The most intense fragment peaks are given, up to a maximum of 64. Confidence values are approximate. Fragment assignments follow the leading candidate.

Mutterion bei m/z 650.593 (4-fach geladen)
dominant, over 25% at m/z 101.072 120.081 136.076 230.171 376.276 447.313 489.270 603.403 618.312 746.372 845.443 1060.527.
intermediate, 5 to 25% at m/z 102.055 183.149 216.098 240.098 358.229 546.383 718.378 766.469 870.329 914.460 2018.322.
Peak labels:
376.28  y(1) +K(+229.16)
447.31  y(2) +A
546.38  y(3) +V
603.40  y(4) +G
766.47  y(5) +Y
358.23  b(1) +(+229.16)-Q
489.27  b(2) +M
618.31  b(3) +E
746.37  b(4) +Q
845.44  b(5) +V
1060.53  b(7) +SQ
914.46  b(6)-18
718.38  a(4)
216.10  int(SQ)
101.07  imm(Q)
102.06  imm(E)
120.08  imm(F)
136.08  imm(Y)
230.17  intact tag
Shortlist: {"(+229.16)-QMEQVSQFLNAAEQYGVAK(+229.16)": "99%"}
PTMs: a TMT 6/10/11-plex tag on the N-terminus and a TMT 6/10/11-plex tag on K19
Elemental formula: C109[13C]8H185N27[15N]2O35S
Theoretical neutral mass: 2598.3518 Da
Share of listed intensity explained: 95%
Backbone bonds with an ion: 11 of 18
Protein: Transgelin (tagln, A0A8M9QHD6)
Residues: 94-112
Stretches of unproven order: S6-Q7, F8-Q14

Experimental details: Sample from Danio rerio. Recorded for this sample: material: testis; time: 21 days exposure. Proteolytic enzyme: trypsin. Which instrument? Q Exactive.